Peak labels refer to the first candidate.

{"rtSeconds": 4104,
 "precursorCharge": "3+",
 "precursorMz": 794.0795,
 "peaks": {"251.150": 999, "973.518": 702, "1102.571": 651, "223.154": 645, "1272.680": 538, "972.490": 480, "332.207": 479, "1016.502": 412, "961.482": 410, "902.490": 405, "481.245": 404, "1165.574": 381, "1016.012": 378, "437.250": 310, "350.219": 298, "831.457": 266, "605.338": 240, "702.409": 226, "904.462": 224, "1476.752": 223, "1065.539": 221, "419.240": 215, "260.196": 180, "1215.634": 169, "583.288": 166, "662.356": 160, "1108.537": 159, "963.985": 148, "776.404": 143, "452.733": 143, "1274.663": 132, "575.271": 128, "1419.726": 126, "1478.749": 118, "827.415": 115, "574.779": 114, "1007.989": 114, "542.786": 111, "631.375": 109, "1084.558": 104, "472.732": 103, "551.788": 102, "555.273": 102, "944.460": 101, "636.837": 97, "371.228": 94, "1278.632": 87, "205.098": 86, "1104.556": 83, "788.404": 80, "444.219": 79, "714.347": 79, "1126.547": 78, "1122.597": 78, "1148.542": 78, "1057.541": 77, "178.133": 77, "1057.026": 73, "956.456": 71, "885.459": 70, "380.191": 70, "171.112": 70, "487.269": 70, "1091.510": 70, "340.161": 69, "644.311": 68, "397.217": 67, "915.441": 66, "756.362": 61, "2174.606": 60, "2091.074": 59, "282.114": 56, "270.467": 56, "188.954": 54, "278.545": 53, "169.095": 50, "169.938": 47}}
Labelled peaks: internal PA at 169.095, internal GL at 171.112, internal GF at 205.098, a2 at 223.154, b2 at 251.150, y2 at 260.196, b3-H2O at 332.207, internal PAGN at 340.161, b3 at 350.219, y3-H2O at 371.228, b8-NH3²⁺ at 380.191, b4-H2O at 419.240, b4 at 437.250, b9-NH3²⁺ at 444.219, b9²⁺ at 452.733, b10-NH3²⁺ at 472.732, b10²⁺ at 481.245, y9²⁺ at 487.269, y10-H2O²⁺ at 542.786, y10²⁺ at 551.788, b12-NH3²⁺ at 574.779, b12²⁺ at 583.288, b6 at 605.338, y5 at 631.375, y12²⁺ at 636.837, b7 at 662.356, y6 at 702.409, b8 at 776.404, p-NH3³⁺ at 788.404, y7 at 831.457, y8-NH3 at 885.459, y8 at 902.490, b9 at 904.462, y18-NH3²⁺ at 915.441, b10-NH3 at 944.460, b10 at 961.482, y19-NH3²⁺ at 963.985, y19²⁺ at 972.490, y9 at 973.518, y20²⁺ at 1016.012, y21-NH3²⁺ at 1057.026, y21²⁺ at 1065.539, y10-H2O at 1084.558, b11-NH3 at 1091.510, y10 at 1102.571, b11 at 1108.537, b12-NH3 at 1148.542, b12 at 1165.574, y11 at 1215.634, y12 at 1272.680, y13 at 1419.726, y14 at 1476.752, b15 at 1478.749
Possible peptides: {"HLVSPAGNQGFGLEAAEANKEIK": "99%"}
Modified residues: none; Molecular formula: C104H166N30O34; Calculated monoisotopic mass: 2379.2183 Da; Mass error: -0.7 ppm; Share of listed intensity explained: 84%; Backbone bonds with an ion: 17 of 22; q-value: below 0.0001; Observed mass: 2379.217 Da

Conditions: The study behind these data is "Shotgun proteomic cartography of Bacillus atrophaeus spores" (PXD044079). The sample under study is from Bacillus atrophaeus ATCC 9372. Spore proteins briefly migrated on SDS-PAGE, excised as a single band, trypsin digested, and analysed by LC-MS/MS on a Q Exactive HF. Recorded for this sample: strain: ATCC 9372; material: spores; extract: SDS-PAGE single band, trypsin digest. The protein sample was treated with trypsin for digestion. For these measurements the instrument was Q Exactive HF.